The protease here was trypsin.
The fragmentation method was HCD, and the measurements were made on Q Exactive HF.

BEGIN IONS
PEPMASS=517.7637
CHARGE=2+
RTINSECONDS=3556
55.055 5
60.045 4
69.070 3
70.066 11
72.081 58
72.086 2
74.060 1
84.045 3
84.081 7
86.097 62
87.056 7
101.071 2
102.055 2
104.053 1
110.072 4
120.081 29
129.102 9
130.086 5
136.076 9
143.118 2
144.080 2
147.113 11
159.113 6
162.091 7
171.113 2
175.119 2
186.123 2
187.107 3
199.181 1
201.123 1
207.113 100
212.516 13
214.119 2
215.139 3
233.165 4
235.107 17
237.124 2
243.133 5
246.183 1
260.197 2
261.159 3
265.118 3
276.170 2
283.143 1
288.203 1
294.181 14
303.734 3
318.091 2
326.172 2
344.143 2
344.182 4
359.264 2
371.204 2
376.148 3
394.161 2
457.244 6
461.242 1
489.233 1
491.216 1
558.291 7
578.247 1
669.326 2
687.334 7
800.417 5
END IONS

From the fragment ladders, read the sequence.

The precursor has m/z 517.7637 and charge 2+, which gives a neutral mass of 1033.513 Da.

y ladder from the C-terminus, baseline water + proton = 19.018:
y1 147.113: +128.095 = K
y2 294.181: +147.068 = F
y3 457.244: +163.063 = Y
y4 558.291: +101.047 = T
y5 687.334: +129.043 = E
y6 800.417: +113.083 = L/I
Step from the last y ion to MH+: 234.10 = a gap consistent with A + Y, or F + S, or H + P

Partial sequence: {234.10}LETYFK. Read L as L or I.

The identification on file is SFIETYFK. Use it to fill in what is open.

234.10: SF, 234.100 by calculation
Total: 1033.512 Da calculated, 1033.513 Da from the precursor.

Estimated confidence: 0.99
What each peak is: 60.045 -> a1+, 74.060 -> immonium T, 84.045 -> immonium E-H2O, 84.081 -> immonium K-NH3, 86.097 -> immonium L/I, 102.055 -> immonium E, 120.081 -> immonium F, 129.102 -> y1-H2O+, 130.086 -> y1-NH3+, 136.076 -> immonium Y, 147.113 -> y1+, 207.113 -> a2+, 215.139 -> internal-IE-CO, 233.165 -> internal-FI-CO, 235.107 -> b2+, 237.124 -> internal-TY-CO, 243.133 -> internal-IE, 261.159 -> internal-FI, 265.118 -> internal-TY, 276.170 -> y2-H2O+, 294.181 -> y2+, 326.172 -> internal-IET-H2O, 344.182 -> internal-IET, 376.148 -> internal-ETY-H2O, 394.161 -> internal-ETY, 457.244 -> y3+, 558.291 -> y4+, 669.326 -> y5-H2O+, 687.334 -> y5+, 800.417 -> y6+